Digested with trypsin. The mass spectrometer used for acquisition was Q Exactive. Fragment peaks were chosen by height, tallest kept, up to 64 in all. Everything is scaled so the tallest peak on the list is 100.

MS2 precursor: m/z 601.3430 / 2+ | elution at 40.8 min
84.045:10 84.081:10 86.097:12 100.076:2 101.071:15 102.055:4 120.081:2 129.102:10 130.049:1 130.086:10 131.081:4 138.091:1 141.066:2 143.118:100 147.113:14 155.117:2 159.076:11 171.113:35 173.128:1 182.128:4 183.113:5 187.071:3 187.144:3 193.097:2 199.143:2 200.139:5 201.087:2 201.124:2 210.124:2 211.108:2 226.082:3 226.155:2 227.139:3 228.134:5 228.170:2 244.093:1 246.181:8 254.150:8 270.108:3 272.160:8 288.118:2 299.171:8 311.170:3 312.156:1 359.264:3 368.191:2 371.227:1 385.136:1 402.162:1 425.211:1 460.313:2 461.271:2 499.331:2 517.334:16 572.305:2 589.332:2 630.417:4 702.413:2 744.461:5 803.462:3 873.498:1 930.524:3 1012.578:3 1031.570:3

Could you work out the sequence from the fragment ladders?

The precursor, m/z 601.3430 with charge state 2+, has neutral mass 1200.671 Da.

We read the y series from the C-terminus, starting from water plus a proton (19.018):
y1 147.113: +128.095 = K
y2 246.181: +99.068 = V
y3 359.264: +113.083 = L/I
y4 460.313: +101.049 = T
y5 517.334: +57.021 = G
y6 630.417: +113.083 = L/I
y7 744.461: +114.044 = N
y8 873.498: +129.037 = E
y9 930.524: +57.026 = G
y10 1031.570: +101.046 = T
Step from the final y ion to the whole peptide (MH+): 170.11 = maybe A + V, or G + L/I; order not shown

Series: b; read from: N-terminus; start: a proton (1.007):
b2 171.113: +170.106 = maybe A + V, or G + L/I; order not shown
b3 272.160: +101.047 = T

What the steps support is [170.106]TGENLGTLVK; they leave the rest open. Mass does not tell L from I, so L stands for either.

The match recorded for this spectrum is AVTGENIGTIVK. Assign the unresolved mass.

AV accounts for the 170.106 gap (calc. 170.106).
Its calculated mass is 1200.671 Da, and the precursor gives 1200.671.

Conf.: near certain
Fragment ions: y1 = 147.113, y2 = 246.181, y3 = 359.264, y4 = 460.313, y5 = 517.334, y6 = 630.417, y7 = 744.461, y8 = 873.498, y9 = 930.524, y10 = 1031.570, b2 = 171.113, b3 = 272.160, y1-H2O = 129.102, y1-NH3 = 130.086, y2-H2O = 228.170, b3-H2O = 254.150, b4-H2O = 311.170, a2 = 143.118, TG-CO internal = 131.081, TG-H2O internal = 141.066, TG internal = 159.076, VT-CO internal = 173.128, VT-H2O internal = 183.113, GE internal = 187.071, NI-CO internal = 200.139, VT internal = 201.124, EN-H2O internal = 226.082, NI internal = 228.134, EN internal = 244.093, TGE-H2O internal = 270.108, TGE internal = 288.118, GTIV internal = 371.227, TGEN internal = 402.162, imm. E-H2O = 84.045, imm. K-NH3 = 84.081, imm. L/I = 86.097, imm. E = 102.055